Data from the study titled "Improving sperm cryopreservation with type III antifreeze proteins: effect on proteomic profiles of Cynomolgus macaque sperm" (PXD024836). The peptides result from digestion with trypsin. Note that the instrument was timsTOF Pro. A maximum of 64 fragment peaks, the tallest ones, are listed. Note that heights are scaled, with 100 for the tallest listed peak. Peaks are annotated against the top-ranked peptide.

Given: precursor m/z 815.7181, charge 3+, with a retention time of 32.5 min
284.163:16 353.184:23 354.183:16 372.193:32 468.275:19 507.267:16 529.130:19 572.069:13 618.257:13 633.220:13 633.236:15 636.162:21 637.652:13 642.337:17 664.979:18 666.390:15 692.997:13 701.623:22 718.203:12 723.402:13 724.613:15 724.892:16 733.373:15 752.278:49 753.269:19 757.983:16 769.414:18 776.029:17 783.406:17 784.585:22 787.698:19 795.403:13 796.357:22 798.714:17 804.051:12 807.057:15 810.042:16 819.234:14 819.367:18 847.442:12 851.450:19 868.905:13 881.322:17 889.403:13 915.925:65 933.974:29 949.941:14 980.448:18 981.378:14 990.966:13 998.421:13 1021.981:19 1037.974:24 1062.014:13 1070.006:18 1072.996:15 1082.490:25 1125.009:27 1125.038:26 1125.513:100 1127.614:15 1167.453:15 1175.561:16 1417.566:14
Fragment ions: b3 at 284.163, b4-H2O at 353.184, internal-KPLE at 468.275, b14^2 at 733.373, y7 at 752.278, b8-H2O at 795.403, parent-NH3^3 at 810.042, b16^2 at 847.442, y8 at 881.322, y17^2 at 915.925, y18-H2O^2 at 980.448, y19^2 at 1037.974, b21^2 at 1070.006, y20-NH3^2 at 1072.996, y21^2 at 1125.009
Top hit: PVSSPFPTKPLEGQVEGDSGEC(cam)K
Estimated probability: 0.85
Calculated mass: 2444.1530 Da
Precursor error: -8.4 ppm
Intensity explained: 28%
Bonds covered: 8 of 22
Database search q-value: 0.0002
Observed mass: 2444.132 Da
Stretches of unproven order: P1-V2, P5-F6, P7-Q14, G17-E21, C22-K23